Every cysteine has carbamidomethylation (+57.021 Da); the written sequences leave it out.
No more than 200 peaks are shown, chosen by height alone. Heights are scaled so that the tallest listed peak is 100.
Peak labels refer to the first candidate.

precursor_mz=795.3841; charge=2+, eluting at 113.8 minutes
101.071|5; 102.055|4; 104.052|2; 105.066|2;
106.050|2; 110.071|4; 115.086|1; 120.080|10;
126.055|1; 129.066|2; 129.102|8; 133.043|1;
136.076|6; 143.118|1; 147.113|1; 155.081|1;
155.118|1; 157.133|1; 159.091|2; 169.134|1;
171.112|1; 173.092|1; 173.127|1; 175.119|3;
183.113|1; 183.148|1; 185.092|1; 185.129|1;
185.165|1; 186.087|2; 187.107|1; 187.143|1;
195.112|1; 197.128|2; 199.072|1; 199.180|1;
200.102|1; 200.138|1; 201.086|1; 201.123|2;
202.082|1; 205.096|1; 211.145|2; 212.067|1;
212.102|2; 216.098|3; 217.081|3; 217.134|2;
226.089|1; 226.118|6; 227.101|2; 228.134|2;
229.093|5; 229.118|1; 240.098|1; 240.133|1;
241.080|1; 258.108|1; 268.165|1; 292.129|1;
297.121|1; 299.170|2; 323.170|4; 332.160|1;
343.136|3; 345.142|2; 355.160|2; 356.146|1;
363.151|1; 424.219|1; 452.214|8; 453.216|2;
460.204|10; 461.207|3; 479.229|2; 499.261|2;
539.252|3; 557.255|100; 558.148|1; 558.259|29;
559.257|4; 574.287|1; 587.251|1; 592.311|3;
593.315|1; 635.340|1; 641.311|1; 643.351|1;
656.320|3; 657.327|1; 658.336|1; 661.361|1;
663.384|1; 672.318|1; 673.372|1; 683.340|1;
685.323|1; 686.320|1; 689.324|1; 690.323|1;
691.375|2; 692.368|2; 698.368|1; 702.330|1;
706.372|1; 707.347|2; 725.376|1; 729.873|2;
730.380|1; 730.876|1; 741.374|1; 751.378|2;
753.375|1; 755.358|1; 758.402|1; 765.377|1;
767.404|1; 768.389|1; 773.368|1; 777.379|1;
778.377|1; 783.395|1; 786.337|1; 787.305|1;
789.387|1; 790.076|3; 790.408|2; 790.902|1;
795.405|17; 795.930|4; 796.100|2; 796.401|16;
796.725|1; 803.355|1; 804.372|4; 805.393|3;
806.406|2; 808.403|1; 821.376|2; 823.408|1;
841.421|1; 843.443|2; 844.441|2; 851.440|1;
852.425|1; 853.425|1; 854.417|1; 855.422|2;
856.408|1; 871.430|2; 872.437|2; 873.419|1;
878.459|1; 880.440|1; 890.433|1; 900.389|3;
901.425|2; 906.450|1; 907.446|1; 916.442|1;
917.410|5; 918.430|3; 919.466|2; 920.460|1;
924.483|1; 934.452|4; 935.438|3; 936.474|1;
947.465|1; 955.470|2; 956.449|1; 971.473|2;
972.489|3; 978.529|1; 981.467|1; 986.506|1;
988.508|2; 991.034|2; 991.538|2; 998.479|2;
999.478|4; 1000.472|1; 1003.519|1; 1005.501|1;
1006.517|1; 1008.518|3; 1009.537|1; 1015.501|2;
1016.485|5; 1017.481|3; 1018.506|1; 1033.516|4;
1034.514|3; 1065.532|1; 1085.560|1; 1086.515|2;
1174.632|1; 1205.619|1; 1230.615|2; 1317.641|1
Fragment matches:
557.26: y5
558.26: y5 isotope
120.08: F immonium
460.20: y4
452.21: int PPQE
226.12: int PQ
1016.49: b9-NH3
229.09: b2
101.07: Q immonium
917.41: b8-NH3
102.06: E immonium
323.17: int PPQ
1033.52: b9
559.26: y5 2nd isotope
1034.51: b9 isotope
217.08: y2-H2O
1017.48: b9-NH3 isotope
592.31: int PFSFL
461.21: y4 isotope
343.14: b3
656.32: y6
355.16: int PQE
453.22: int PPQE isotope
345.14: y3-H2O
1015.50: b9-H2O
106.05: y1
197.13: int VP
212.10: int NP
479.23: int PFSF
593.32: int PFSFL isotope
240.10: int QE-H2O
363.15: y3
169.13: int VP-CO
195.11: int PP
258.11: int QE
657.33: y6 isotope
332.16: int PFS
587.25: b5
658.34: y6 2nd isotope
212.07: b2-NH3
What it could be:
1. NNNPFSFLVPPQES (99%)
Chemical formula: C72H104N18O23
Theoretical neutral mass: 1588.7522 Da
Intensity explained: 46%
Bond coverage: 8 of 13
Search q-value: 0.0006
Neutral mass: 1588.754 Da
Specificity: one end was not made by the enzyme

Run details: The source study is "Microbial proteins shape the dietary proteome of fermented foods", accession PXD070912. Sample conditions: material: tempeh; extract: SDS lysate, S-Trap tryptic peptides. Proteolysis: trypsin. Precursors were fragmented using HCD; instrument: Orbitrap Exploris 480.